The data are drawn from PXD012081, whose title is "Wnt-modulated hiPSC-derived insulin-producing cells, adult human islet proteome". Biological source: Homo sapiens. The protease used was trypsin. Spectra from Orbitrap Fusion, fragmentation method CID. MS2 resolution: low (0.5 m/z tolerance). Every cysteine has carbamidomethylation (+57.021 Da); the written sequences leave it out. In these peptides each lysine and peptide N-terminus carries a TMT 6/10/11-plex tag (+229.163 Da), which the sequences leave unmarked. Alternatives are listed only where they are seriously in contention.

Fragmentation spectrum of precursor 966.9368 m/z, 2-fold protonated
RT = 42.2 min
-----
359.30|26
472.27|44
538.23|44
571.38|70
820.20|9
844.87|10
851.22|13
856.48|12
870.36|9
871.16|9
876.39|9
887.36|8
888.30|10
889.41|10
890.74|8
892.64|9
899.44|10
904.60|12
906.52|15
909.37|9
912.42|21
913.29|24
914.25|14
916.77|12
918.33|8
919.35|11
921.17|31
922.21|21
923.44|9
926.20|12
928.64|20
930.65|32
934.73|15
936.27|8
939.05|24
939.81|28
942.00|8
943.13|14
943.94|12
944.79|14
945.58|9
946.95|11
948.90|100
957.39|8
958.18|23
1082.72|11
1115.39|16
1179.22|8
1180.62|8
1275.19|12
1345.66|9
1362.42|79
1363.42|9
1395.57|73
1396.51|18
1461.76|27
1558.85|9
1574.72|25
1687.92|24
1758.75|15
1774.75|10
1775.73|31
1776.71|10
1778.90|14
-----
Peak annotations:
| m/z | ion |
|---|---|
| 538.23 | y4 |
| 1115.39 | y9 |
| 1362.42 | y11 |
| 1461.76 | y12 |
| 1574.72 | y13 |
| 359.30 | b1 |
| 472.27 | b2 |
| 571.38 | b3 |
| 1179.22 | b8 |
| 1395.57 | b10 |
| 1558.85 | b11 |
| 1758.75 | b13 |
| 887.36 | b6-H2O |
| 958.18 | precursor-H2O++ |
| 1363.42 | y11 isotope |
| 1396.51 | b10 isotope |
ID: ELVSCSNCTDYQ(+0.98)AR
Est. probability: 95%
Other candidates: n/a
Modified residues: deamidation on Q12 | Molecular formula: C75[13C]4H126N21[15N]O30S2 | Mass error: +1.8 ppm | Backbone bonds with an ion: 8 of 13 | From protein: Serine--tRNA ligase, cytoplasmic (SARS1, P49591) | Organism: Homo sapiens | Measured neutral mass: 1931.859 Da | Order not shown by the fragments: S4-C5, S6-C8, T9-D10, Q12-A13